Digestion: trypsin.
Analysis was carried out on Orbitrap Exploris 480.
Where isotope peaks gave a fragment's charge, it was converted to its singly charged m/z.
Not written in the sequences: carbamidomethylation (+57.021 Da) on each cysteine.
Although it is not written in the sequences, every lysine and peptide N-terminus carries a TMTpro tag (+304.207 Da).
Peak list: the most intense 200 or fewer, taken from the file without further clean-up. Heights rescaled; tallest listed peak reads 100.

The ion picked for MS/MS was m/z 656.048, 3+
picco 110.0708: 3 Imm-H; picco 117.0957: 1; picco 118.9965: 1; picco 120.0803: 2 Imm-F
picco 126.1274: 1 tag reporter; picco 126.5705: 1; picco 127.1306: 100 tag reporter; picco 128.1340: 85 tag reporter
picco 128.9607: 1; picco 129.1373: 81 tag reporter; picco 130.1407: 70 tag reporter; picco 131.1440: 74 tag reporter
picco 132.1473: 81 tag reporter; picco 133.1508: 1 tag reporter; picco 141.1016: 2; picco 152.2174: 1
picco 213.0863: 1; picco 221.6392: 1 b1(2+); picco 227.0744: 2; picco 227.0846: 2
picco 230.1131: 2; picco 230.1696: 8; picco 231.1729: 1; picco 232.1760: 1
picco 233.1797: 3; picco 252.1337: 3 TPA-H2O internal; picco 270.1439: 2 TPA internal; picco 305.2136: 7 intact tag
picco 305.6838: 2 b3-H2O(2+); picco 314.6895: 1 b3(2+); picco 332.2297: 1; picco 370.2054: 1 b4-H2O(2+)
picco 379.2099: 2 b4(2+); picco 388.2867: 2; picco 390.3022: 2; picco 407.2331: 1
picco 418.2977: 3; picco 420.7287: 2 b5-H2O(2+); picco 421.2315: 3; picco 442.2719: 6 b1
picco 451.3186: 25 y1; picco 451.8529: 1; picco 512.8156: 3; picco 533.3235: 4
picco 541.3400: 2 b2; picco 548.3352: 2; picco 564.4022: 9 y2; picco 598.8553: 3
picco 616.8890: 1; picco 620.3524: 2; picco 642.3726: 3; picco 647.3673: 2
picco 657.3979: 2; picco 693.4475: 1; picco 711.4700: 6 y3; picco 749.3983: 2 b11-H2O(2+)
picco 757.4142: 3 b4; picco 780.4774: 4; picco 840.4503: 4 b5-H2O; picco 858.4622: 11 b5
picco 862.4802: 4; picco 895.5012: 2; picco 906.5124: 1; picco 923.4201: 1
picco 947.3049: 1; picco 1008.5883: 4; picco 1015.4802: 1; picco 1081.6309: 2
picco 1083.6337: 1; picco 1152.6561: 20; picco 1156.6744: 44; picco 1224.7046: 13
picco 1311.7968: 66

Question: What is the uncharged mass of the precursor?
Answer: 1965.122 Da, calculated as (m/z − 1.00728) × 3.

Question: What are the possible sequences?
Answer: HVSETPATQFLK (near certain, 99%)